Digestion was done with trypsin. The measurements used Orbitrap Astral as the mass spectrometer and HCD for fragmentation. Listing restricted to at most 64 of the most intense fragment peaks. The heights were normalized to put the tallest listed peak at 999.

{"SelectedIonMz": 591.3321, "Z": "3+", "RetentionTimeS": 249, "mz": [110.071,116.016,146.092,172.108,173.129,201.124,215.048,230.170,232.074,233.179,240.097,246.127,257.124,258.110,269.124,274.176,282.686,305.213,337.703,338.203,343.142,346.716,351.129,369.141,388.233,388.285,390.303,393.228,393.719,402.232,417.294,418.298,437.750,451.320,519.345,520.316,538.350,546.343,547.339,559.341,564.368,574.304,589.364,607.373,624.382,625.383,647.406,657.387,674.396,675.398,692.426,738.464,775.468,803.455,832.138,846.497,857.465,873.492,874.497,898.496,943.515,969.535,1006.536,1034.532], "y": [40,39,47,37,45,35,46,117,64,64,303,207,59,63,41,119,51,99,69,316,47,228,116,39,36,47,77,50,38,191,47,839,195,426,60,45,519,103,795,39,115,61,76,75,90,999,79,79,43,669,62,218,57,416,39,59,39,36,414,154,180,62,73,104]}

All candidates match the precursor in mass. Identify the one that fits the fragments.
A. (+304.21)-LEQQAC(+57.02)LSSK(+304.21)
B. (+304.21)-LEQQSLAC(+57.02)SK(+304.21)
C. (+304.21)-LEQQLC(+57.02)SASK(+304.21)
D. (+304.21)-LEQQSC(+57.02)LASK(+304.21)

Choice A ((+304.21)-LEQQAC(+57.02)LSSK(+304.21)). Matched ions (b and y): 12 for A, 7 for B, 7 for C and 7 for D.

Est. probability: 0.99
Peak identities:
173.129,int. LS-CO
201.124,int. LS
232.074,int. AC(+57.02)
240.097,int. EQ-H2O
257.124,int. QQ
258.110,int. EQ
305.213,cleaved tag
390.303,a1+
418.298,b1+
451.320,y1+
519.345,a2+
538.350,y2+
547.339,b2+
607.373,y3-H2O+
625.383,y3+
647.406,a3+
657.387,b3-H2O+
675.398,b3+
738.464,y4+
803.455,b4+
846.497,a5+
857.465,b5-NH3+
874.497,b5+
898.496,y5+
969.535,y6+
1034.532,b6+